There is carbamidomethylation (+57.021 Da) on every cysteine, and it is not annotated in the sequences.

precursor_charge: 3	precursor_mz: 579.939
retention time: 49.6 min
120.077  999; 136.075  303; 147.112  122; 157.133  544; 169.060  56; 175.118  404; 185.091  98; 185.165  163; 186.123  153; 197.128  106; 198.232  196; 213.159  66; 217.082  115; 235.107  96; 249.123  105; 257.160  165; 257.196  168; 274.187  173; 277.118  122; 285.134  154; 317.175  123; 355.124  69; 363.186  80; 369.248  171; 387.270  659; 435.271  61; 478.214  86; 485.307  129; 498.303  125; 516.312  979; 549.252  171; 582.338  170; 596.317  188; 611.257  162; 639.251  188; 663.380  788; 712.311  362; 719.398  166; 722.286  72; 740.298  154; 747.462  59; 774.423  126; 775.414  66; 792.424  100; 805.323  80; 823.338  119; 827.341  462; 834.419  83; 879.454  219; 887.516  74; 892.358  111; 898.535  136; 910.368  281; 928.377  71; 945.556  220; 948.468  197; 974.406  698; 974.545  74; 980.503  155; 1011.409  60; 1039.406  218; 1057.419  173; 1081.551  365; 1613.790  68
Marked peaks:
mz,ion
175.118,y1
274.187,y2
387.270,y3
516.312,y4
663.380,y5
792.424,y6
879.454,y7
980.503,y8
1081.551,y9
257.160,y2-NH3
498.303,y4-H2O
169.060,b2-H2O
355.124,b4-H2O
639.251,b6-H2O
740.298,b7-H2O
928.377,b9-H2O
1057.419,b10-H2O
ID: EGADFHTTSEFEIVR (0.99)
PTMs: none
Backbone bonds with an ion: 9 of 14
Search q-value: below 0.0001
Source protein: Actin, putative (G4LW08)
Position in protein: 201-215
Species: Schistosoma mansoni
Neutral mass: 1736.795 Da
Residues the ladder does not order: E1-H6
Probable co-eluting peptide: ALFDYADTDK, 2+, precursor 579.77. Ions: y1 147.112, y3 363.186, y4 478.214, y5 549.252, y6 712.311, y7 827.341, y8 974.406

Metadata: The analysed material came from Schistosoma mansoni. Dissected worm fragments were sonicated, denatured with RapiGest, reduced, alkylated and trypsin-digested; 700 ng of peptides per run were separated over a 90 min gradient on a Q Exactive HF in positive mode with Top16 DDA. Recorded for this sample: material: esophageal fragment of adult worm; time: adult, 45 days after mouse infection. The protease used was trypsin. Recorded on Q Exactive HF.